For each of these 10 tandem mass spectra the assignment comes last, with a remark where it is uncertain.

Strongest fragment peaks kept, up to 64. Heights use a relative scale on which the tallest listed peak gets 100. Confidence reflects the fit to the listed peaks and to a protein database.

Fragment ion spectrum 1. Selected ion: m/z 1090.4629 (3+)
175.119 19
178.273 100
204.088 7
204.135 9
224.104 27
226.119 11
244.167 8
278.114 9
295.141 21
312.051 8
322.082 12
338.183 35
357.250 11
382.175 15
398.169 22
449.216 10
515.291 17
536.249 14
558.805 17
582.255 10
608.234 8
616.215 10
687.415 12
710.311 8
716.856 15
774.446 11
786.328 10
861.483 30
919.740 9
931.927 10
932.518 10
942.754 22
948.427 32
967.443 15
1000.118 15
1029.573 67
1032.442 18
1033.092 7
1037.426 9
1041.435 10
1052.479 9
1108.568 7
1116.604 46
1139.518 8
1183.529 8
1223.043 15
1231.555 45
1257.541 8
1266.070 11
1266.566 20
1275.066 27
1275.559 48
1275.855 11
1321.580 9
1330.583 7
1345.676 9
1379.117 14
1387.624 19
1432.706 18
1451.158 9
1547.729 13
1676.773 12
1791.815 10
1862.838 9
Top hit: SS[Phospho]PGSPQSPSSGAEAADEDSNDSPASSSSRPLK, probability 0.45; alternatively SSPGS[Phospho]PQSPSSGAEAADEDSNDSPASSSSRPLK, probability 0.45; alternatively S[Phospho]SPGSPQSPSSGAEAADEDSNDSPASSSSRPLK, probability 0.10
The site of the modification is ambiguous.
Peak labels for the leading candidate:
226.12	int. PQ
322.08	int. S[Phospho]PG
357.25	y_3
398.17	b_5-H3PO4
515.29	y_10²⁺
558.81	y_11²⁺
687.42	y_6
710.31	b_8-H3PO4
716.86	y_14²⁺
774.45	y_7
861.48	y_8
931.93	y_18²⁺
932.52	y_9
967.44	y_19²⁺
1029.57	y_10
1116.60	y_11
1139.52	y_23²⁺
1223.04	y_25-NH3²⁺
1231.56	y_25²⁺
1266.07	y_26-H2O²⁺
1266.57	y_26-NH3²⁺
1275.07	y_26²⁺
1275.56	y_26²⁺+i
1330.58	y_27-NH3²⁺
1345.68	y_13
1379.12	y_28-NH3²⁺
1387.62	y_28²⁺
1432.71	y_14
1547.73	y_15
1676.77	y_16
1791.82	y_17
1862.84	y_18

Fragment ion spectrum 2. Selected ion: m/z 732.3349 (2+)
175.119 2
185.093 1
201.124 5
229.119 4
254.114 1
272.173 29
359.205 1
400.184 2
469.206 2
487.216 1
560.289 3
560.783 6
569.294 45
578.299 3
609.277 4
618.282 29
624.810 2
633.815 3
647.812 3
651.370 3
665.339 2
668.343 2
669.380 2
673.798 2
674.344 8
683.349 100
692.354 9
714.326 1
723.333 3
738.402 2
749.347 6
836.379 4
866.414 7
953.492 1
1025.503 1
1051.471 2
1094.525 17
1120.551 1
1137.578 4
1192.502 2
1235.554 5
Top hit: VEPSSQSPGRS[Phospho]PR, probability 0.85; alternatively VEPSSQS[Phospho]PGRSPR, probability 0.10
The site of the modification is ambiguous.
Residues whose order the peaks leave open: V1-E2, P3-S4, S5-Q6, P8-R10
Peak labels for the leading candidate:
175.12	y_1
185.09	int. PS
201.12	a_2
229.12	b_2
272.17	y_2
400.18	int. PSSQ
487.22	int. PSSQS
569.29	y_11-H3PO4²⁺
609.28	y_11-H2O²⁺
618.28	y_11²⁺
633.82	y_12-H3PO4²⁺
651.37	y_6-H3PO4
673.80	y_12-H2O²⁺
683.35	prec-H3PO4²⁺
723.33	prec-H2O²⁺
738.40	y_7-H3PO4
749.35	y_6
836.38	y_7
953.49	y_9-H3PO4
1025.50	b_10
1051.47	y_9
1094.53	b_11-H3PO4
1137.58	y_11-H3PO4
1192.50	b_11
1235.55	y_11

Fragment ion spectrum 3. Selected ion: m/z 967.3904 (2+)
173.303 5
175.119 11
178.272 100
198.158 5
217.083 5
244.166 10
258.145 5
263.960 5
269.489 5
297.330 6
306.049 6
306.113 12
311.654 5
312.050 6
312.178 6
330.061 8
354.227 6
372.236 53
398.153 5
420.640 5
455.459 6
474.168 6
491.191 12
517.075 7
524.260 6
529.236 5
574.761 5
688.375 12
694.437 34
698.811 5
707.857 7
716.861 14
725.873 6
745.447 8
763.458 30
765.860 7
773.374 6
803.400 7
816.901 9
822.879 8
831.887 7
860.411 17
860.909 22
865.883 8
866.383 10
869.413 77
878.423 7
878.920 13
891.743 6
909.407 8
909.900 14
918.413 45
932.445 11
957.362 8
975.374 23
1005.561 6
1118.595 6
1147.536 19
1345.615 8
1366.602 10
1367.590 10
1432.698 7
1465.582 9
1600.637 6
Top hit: unassigned

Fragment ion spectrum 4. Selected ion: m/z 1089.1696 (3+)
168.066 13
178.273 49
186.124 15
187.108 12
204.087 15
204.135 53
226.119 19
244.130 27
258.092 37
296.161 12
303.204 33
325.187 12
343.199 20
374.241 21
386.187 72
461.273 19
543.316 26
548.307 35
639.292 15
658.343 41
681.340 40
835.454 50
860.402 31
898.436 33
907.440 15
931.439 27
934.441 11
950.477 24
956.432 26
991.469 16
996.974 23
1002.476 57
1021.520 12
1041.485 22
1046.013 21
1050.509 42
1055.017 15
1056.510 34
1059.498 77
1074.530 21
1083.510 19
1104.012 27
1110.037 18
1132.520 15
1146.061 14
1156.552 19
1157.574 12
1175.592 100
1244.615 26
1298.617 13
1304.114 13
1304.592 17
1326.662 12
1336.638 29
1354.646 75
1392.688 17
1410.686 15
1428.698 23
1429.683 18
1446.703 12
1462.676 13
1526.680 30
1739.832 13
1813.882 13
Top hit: KDVSLDSDAAGPPTPC[Carbamidomethyl]KPSS[Phospho]PGADSSLSSAVGK, probability 0.95
Residues whose order the peaks leave open: K1-D2, S4-L5, S7-D8, P13-T14, P15-K17, P18-S20, P21-G22, S25-L27, G32-K33
Peak labels:
186.12	y_2-H2O
187.11	y_2-NH3
204.14	y_2
226.12	b_2-H2O
244.13	b_2
258.09	int. PC[Carbamidomethyl]
296.16	int. PPT
303.20	y_3
325.19	b_3-H2O
343.20	b_3
374.24	y_4
386.19	int. PC[Carbamidomethyl]K
461.27	y_5
543.32	b_5
548.31	y_6
658.34	b_6
681.34	int. PPTPC[Carbamidomethyl]K
835.45	y_9
860.40	b_8
907.44	y_19-H3PO4²⁺
931.44	b_9
950.48	y_10
956.43	y_19²⁺
996.97	b_20-H3PO4²⁺
1002.48	b_10
1021.52	y_11
1041.49	b_11-H2O
1055.02	y_22-H3PO4²⁺
1056.51	prec-H3PO4³⁺
1059.50	b_11
1104.01	y_22²⁺
1132.52	y_23²⁺
1156.55	b_12
1157.57	y_13-H2O
1175.59	y_13
1244.62	y_14-H3PO4
1304.59	y_27²⁺
1326.66	a_14
1336.64	b_14-H2O
1354.65	b_14
1428.70	y_16-H3PO4
1429.68	y_16-H3PO4+i
1526.68	y_16
1739.83	b_17
1813.88	y_19-H3PO4

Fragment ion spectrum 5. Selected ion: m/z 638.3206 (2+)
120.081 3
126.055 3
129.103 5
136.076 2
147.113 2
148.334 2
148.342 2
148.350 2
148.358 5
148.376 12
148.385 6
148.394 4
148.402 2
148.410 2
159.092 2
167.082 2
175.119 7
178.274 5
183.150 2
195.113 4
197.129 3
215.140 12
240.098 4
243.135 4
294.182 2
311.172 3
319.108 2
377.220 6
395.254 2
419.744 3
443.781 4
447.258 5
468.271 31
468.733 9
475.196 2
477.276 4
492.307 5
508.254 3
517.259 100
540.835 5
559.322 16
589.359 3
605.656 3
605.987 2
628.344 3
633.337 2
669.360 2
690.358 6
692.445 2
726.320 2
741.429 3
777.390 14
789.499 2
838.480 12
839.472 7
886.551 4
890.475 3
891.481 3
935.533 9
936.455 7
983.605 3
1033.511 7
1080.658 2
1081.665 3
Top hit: ELPPLS[Phospho]PSLSR, probability 0.99
Residues whose order the peaks leave open: E1-L2, P4-L5, P7-S10
Peak labels:
175.12	y_1
195.11	int. PP
215.14	a_2
243.14	b_2
419.74	y_8-H3PO4²⁺
468.27	y_9-H3PO4²⁺
468.73	y_8²⁺
475.20	int. PPLS[Phospho]
508.25	y_9-H2O²⁺
517.26	y_9²⁺
559.32	y_5
628.34	y_6-H3PO4
726.32	y_6
741.43	y_7-H3PO4
838.48	y_8-H3PO4
839.47	y_8-H3PO4+i
935.53	y_9-H3PO4
936.46	y_8
1033.51	y_9

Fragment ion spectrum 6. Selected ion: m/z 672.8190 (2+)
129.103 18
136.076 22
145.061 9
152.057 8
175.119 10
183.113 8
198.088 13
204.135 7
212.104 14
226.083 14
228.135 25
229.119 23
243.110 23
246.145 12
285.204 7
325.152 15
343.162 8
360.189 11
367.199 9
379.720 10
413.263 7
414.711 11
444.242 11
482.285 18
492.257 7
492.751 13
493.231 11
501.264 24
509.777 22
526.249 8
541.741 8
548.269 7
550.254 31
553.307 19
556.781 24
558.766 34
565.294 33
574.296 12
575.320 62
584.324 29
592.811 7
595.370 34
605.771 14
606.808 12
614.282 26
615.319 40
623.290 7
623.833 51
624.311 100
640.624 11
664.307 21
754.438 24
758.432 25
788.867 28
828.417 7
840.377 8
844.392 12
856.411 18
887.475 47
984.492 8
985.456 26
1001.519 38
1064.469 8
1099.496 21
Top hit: KRQS[Phospho]LYENQV, probability 0.99
Residues whose order the peaks leave open: K1-R2, S4-Y6
Peak labels:
136.08	Imm-Y
228.14	y_2-H2O
229.12	y_2-NH3
243.11	int. NQ
246.15	y_2
285.20	b_2
343.16	y_3-NH3
360.19	y_3
379.72	b_6-H3PO4²⁺
413.26	b_3
444.24	b_7-H3PO4²⁺
482.29	b_4-H3PO4
493.23	b_7²⁺
501.26	b_8-H3PO4²⁺
541.74	b_8-NH3²⁺
550.25	b_8²⁺
565.29	b_9-H3PO4²⁺
595.37	b_5-H3PO4
605.77	b_9-NH3²⁺
614.28	b_9²⁺
623.83	prec-H3PO4²⁺
664.31	prec-NH3²⁺
758.43	b_6-H3PO4
828.42	a_6
856.41	b_6
887.48	b_7-H3PO4
985.46	b_7
1001.52	b_8-H3PO4
1099.50	b_8

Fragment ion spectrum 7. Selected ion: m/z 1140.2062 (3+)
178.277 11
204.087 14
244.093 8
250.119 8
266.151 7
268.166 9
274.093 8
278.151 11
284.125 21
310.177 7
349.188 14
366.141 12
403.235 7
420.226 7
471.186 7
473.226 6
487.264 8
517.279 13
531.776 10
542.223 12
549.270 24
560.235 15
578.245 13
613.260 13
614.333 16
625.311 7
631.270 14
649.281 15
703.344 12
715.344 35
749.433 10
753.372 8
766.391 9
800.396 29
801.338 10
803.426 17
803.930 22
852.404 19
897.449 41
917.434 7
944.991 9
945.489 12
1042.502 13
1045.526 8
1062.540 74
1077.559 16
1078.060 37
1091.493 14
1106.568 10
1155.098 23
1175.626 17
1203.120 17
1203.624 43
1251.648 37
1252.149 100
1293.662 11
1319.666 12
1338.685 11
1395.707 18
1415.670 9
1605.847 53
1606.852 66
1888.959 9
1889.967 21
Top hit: unidentified

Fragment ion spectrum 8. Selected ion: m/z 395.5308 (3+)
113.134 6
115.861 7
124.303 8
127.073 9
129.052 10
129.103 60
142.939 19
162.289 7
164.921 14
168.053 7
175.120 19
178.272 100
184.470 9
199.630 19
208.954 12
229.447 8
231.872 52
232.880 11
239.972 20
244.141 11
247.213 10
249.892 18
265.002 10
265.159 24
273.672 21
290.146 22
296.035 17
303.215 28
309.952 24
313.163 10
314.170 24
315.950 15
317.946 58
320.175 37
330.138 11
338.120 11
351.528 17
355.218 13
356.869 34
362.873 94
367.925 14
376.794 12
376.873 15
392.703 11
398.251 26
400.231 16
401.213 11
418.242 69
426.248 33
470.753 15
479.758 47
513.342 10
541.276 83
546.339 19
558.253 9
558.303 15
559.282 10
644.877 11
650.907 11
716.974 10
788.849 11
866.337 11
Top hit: SRS[Phospho]IDKDRK, probability 0.90; alternatively S[Phospho]RSIDKDRK, probability 0.10
The site of the modification is ambiguous.
Residues whose order the peaks leave open: S1-R2, S3-D5, R8-K9
Peak labels for the leading candidate:
129.10	y_1-H2O
244.14	b_2
265.16	y_4-NH3²⁺
273.67	y_4²⁺
303.22	y_2
313.16	b_3-H3PO4
362.87	prec-H3PO4³⁺
392.70	b_7-H3PO4²⁺
400.23	y_3-H2O
401.21	y_3-NH3
418.24	y_3
426.25	b_4-H3PO4
470.75	b_8-H3PO4²⁺
541.28	b_5-H3PO4
546.34	y_4

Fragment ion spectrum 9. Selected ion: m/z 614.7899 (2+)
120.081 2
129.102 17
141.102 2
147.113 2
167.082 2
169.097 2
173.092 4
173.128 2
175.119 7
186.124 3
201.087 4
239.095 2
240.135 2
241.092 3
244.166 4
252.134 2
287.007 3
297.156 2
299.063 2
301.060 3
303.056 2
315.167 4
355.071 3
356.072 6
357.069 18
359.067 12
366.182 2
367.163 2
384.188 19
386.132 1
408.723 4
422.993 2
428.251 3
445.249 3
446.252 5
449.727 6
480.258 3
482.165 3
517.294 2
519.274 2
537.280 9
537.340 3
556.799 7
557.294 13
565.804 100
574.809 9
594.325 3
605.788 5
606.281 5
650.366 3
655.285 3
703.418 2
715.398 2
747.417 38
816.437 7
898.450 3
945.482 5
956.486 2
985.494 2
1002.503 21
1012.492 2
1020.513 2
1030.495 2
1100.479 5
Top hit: KGES[Phospho]PLGSFAR, probability 0.99
Residues whose order the peaks leave open: S8-A10
Peak labels:
120.08	Imm-F
169.10	b_2-NH3
175.12	y_1
186.12	b_2
297.16	b_3-H2O
315.17	b_3
384.19	b_4-H3PO4
408.72	y_8-H3PO4²⁺
480.26	y_4
482.17	b_4
537.28	y_5
565.80	prec-H3PO4²⁺
594.33	b_6-H3PO4
605.79	prec-H2O²⁺
606.28	prec-NH3²⁺
650.37	y_6
747.42	y_7
816.44	y_8-H3PO4
945.48	y_9-H3PO4
956.49	b_10-H3PO4
1002.50	y_10-H3PO4
1100.48	y_10

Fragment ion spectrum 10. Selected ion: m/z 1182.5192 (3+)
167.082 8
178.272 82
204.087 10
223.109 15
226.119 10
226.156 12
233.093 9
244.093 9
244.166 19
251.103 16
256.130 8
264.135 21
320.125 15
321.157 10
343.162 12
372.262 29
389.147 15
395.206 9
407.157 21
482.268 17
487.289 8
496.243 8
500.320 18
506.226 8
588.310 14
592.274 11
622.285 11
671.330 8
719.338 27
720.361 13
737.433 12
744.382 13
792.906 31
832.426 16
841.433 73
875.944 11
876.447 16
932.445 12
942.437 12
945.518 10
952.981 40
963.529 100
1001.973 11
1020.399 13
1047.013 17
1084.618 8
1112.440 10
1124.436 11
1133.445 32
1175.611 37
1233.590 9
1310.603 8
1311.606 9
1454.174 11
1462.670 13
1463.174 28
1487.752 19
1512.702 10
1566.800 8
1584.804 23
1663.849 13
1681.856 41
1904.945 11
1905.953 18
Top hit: no reliable match

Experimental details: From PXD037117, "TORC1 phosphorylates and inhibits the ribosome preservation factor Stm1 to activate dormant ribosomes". The study's record names Saccharomyces cerevisiae and Homo sapiens. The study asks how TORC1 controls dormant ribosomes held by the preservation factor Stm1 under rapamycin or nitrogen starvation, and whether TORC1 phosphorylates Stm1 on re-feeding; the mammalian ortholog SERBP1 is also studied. Analysis was carried out on Orbitrap Fusion Lumos.